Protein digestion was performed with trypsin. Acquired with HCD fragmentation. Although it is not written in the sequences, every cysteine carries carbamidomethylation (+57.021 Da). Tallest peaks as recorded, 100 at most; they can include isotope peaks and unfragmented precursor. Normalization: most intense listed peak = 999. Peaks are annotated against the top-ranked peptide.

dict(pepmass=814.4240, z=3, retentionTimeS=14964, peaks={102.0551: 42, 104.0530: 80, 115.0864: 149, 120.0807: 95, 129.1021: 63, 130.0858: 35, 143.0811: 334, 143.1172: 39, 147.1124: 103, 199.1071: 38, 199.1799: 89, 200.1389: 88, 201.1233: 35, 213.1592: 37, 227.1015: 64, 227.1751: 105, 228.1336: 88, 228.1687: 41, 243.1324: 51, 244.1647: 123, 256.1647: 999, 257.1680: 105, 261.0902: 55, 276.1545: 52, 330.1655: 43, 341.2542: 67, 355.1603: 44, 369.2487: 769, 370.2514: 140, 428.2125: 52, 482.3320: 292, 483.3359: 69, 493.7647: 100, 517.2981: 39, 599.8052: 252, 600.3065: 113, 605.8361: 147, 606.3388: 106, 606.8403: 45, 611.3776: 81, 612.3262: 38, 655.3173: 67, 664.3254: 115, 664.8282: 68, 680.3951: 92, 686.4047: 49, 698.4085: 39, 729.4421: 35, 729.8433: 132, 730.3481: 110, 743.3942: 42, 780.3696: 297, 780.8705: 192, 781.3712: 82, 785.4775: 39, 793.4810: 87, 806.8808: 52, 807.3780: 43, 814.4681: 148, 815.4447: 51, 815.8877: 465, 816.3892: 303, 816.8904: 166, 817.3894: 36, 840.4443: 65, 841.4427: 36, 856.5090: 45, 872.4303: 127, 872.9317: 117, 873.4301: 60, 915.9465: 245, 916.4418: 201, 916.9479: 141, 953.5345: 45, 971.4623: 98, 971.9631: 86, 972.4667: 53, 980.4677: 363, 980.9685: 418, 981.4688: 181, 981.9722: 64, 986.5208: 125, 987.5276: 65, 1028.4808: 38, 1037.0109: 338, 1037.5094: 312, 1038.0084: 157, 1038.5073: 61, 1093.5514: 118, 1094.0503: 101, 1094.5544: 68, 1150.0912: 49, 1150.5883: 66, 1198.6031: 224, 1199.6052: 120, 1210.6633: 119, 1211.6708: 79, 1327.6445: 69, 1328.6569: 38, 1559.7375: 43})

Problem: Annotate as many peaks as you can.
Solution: [(102.06, "imm(E)"), (104.05, "imm(M)"), (115.09, "a1"), (129.10, "y1-H2O"), (130.09, "y1-NH3"), (143.08, "b1"), (147.11, "y1"), (199.11, "int(EP-CO)"), (199.18, "int(LL-CO)"), (201.12, "int(SL)"), (227.10, "int(EP)"), (227.18, "int(LL)"), (228.17, "a2"), (243.13, "int(IE)"), (256.16, "b2"), (257.17, "b2 13C"), (261.09, "int(ME)"), (276.15, "y2"), (330.17, "int(IES)"), (341.25, "a3"), (369.25, "b3"), (370.25, "b3 13C"), (482.33, "b4"), (483.34, "b4 13C"), (493.76, "y8^2+"), (517.30, "y4"), (599.81, "y10^2+"), (600.31, "y10^2+ 13C"), (611.38, "b5"), (655.32, "y11-H2O^2+"), (664.33, "y11^2+"), (664.83, "y11^2+ 13C"), (680.40, "b6-H2O"), (698.41, "b6"), (729.84, "y12^2+"), (730.35, "y12^2+ 13C"), (743.39, "y6"), (780.37, "y13^2+"), (780.87, "y13^2+ 13C"), (781.37, "y13^2+ 13C2"), (793.48, "b7-H2O"), (806.88, "y14-H2O^2+"), (807.38, "y14-H2O^2+ 13C"), (872.43, "y15^2+"), (872.93, "y15^2+ 13C"), (873.43, "y15^2+ 13C2"), (915.95, "y16^2+"), (916.44, "y16^2+ 13C"), (916.95, "y16^2+ 13C2"), (971.46, "y17-H2O^2+"), (971.96, "y17-H2O^2+ 13C"), (972.47, "y17-H2O^2+ 13C2"), (980.47, "y17^2+"), (980.97, "y17^2+ 13C"), (981.47, "y17^2+ 13C2"), (981.97, "y17^2+ 13C3"), (986.52, "y8"), (987.53, "y8 13C"), (1037.01, "y18^2+"), (1037.51, "y18^2+ 13C"), (1038.01, "y18^2+ 13C2"), (1038.51, "y18^2+ 13C3"), (1093.55, "y19^2+"), (1094.05, "y19^2+ 13C"), (1094.55, "y19^2+ 13C2"), (1150.09, "y20^2+"), (1150.59, "y20^2+ 13C"), (1198.60, "y10"), (1199.61, "y10 13C"), (1327.64, "y11"), (1328.66, "y11 13C"), (1559.74, "y13")]

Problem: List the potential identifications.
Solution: [Carbamyl]-VLLIESLATMEPDSRPELQEK (99%)

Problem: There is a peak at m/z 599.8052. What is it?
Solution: m/z 599.8052 corresponds to y10^2+, i.e. the last 10 residues (PDSRPELQEK), charge 2+.